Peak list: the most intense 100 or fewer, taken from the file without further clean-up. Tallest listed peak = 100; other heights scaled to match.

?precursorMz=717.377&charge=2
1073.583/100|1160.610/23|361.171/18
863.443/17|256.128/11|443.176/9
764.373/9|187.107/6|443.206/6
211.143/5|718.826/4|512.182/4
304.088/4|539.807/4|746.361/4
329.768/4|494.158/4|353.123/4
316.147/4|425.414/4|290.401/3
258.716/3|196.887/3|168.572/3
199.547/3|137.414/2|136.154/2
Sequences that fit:
#1 SSVSPLVQSEVSSK	90%
Calculated monoisotopic mass: 1432.7409 Da; Matched intensity: 75%; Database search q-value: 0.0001; Precursor neutral mass: 1432.739 Da
Interpreted peaks: 187.107 is internal SV | 211.143 is internal PL | 256.128 is b(3)-H2O+ | 316.147 is internal SEV | 361.171 is b(4)+ | 746.361 is y(7)-H2O+ | 764.373 is y(7)+ | 863.443 is y(8)+ | 1073.583 is y(10)+ | 1160.610 is y(11)+

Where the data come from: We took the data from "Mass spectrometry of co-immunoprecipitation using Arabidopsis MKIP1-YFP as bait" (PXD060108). Sampled organism(s): Arabidopsis thaliana. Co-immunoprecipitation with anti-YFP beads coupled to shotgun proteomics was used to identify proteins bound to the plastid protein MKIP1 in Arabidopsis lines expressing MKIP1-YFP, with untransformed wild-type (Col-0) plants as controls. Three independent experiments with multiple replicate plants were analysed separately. The sample: strain: Col-0; extract: anti-YFP co-immunoprecipitate. Digested with trypsin. Mass spectrometer used: Q Exactive. These are deconvoluted peaks, so an ion of higher charge, the precursor included, can appear at its 1+ m/z.